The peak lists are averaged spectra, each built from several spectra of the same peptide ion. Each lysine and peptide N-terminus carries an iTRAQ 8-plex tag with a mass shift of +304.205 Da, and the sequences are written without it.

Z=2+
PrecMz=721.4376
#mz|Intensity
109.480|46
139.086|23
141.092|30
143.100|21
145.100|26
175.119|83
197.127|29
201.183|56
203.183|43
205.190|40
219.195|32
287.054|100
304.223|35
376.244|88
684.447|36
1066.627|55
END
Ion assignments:
y1: 175.119
y6: 684.447
y10: 1066.627
b1: 376.244
Ranked matches:
  APGVQ[Deamidated]TPVIVR - probable, 90%
Modified residues: deamidation on Q5
Monoisotopic mass: 1440.8607 Da
Share of listed intensity explained: 35%
Order taken from the database: P2-Q5, T6-V10

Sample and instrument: The sample originates from Arabidopsis thaliana. Dissociation method: HCD.